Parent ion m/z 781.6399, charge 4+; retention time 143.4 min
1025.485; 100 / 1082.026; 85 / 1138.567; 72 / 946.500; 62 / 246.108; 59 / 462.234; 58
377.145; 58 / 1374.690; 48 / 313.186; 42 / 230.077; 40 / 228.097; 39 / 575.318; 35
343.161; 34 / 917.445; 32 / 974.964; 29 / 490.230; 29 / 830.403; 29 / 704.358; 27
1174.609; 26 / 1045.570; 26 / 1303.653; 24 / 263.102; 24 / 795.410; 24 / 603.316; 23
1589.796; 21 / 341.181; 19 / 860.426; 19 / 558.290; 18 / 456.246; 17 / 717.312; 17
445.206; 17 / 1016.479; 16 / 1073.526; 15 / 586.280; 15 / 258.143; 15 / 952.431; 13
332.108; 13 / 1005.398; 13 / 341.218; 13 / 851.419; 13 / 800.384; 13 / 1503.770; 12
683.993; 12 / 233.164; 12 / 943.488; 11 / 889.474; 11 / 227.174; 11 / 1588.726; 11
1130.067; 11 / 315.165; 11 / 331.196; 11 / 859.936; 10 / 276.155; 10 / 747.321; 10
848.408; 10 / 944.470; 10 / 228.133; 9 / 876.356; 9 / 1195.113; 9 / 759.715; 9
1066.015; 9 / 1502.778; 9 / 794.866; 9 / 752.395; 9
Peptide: SGTIFDNILITDDESKAEEVGK[Carbamidomethyl]ELWEK
Confidence in the match: strong, 90%
Formula: C137H215N33O50
Theoretical neutral mass: 3122.5296 Da
Cleavages seen: 20 of 26
Source protein: Calreticulin (MEDL_18512, A0A8S3R7D4)
Order not fixed by the main ion series: S1-T3, I4-N7, E26-K27
Peak assignments:
1025.485; 100 [y(17)(2+)] / 1082.026; 85 [y(18)(2+)] / 1138.567; 72 [y(19)(2+)] / 946.500; 62 [y(7)] / 246.108; 59 [b(3)] / 462.234; 58 [y(3)]
377.145; 58 [internal-FDN] / 1374.690; 48 [y(11)] / 313.186; 42 [?] / 230.077; 40 [internal-DN] / 228.097; 39 [b(3)-18] / 575.318; 35 [y(4)]
343.161; 34 [internal-DNI] / 917.445; 32 [y(15)(2+)] / 974.964; 29 [y(16)(2+)] / 490.230; 29 [internal-IFDN] / 830.403; 29 [b(8)-18] / 704.358; 27 [y(5)]
1174.609; 26 [y(9)] / 1045.570; 26 [y(8)] / 1303.653; 24 [y(10)] / 263.102; 24 [internal-FD] / 795.410; 24 [y(13)(2+)] / 603.316; 23 [?]
1589.796; 21 [y(13)] / 341.181; 19 [b(4)-18] / 860.426; 19 [?] / 558.290; 18 [y(4)-17] / 456.246; 17 [internal-DNIL] / 717.312; 17 [b(7)-18]
445.206; 17 [y(3)-17] / 1016.479; 16 [y(17)-18(2+)] / 1073.526; 15 [?] / 586.280; 15 [?] / 258.143; 15 [y(2)-18] / 952.431; 13 [?]
332.108; 13 [internal-TDD] / 1005.398; 13 [?] / 341.218; 13 [internal-NIL] / 851.419; 13 [y(14)-17(2+)] / 800.384; 13 [?] / 1503.770; 12 [y(12) isotope]
683.993; 12 [y(17)(3+)] / 233.164; 12 [?] / 943.488; 11 [b(9)-18] / 889.474; 11 [y(6)] / 227.174; 11 [internal-IL] / 1588.726; 11 [?]
1130.067; 11 [y(19)-17(2+)] / 315.165; 11 [internal-K[Carbamidomethyl]E] / 331.196; 11 [?] / 859.936; 10 [y(14)(2+)] / 276.155; 10 [y(2)] / 747.321; 10 [?]
848.408; 10 [b(8)] / 944.470; 10 [b(9)-17] / 228.133; 9 [internal-NI] / 876.356; 9 [?] / 1195.113; 9 [y(20)(2+)] / 759.715; 9 [?]
1066.015; 9 [?] / 1502.778; 9 [y(12)] / 794.866; 9 [?] / 752.395; 9 [?]

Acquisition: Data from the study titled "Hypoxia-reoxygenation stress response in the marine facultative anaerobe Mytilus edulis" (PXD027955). The sample was obtained from Mytilus edulis. Conditions of this sample: material: digestive gland mitochondria; extract: phosphoprotein enrichment; treatment: hypoxia-reoxygenation (10 min anoxia, 15 min reoxygenation). Protease used: trypsin. Instrument = Q Exactive.